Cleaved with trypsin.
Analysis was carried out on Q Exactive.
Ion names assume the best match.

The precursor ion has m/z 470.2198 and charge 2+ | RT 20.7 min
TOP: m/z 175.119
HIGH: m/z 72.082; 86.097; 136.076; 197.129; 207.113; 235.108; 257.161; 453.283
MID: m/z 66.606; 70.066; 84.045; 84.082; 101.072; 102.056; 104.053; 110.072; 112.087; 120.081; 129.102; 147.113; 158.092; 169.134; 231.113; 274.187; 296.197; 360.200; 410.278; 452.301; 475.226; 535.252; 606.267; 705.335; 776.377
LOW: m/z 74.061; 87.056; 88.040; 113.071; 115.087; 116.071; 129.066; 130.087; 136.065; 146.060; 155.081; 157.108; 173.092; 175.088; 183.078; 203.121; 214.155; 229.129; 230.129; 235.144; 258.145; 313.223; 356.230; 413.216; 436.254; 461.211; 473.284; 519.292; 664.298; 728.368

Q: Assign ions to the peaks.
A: 175.119 (y(1)+ +R); 360.200 (y(3)+ +NA); 475.226 (y(4)+ +D); 606.267 (y(5)+ +M); 705.335 (y(6)+ +V); 776.377 (y(7)+ +A); 235.108 (b(2)+ +YA); 157.108 (y(1)-H2O+); 158.092 (y(1)-NH3+); 229.129 (y(2)-NH3+); 207.113 (a(2)+); 72.082 (Imm-V); 87.056 (Imm-N); 88.040 (Imm-D); 104.053 (Imm-M); 112.087 (Imm-R-NH3); 136.076 (Imm-Y)

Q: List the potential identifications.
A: YAVMDNAR
Probability correct: 99%

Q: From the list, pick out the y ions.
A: y1, y3, y4, y5, y6 and y7.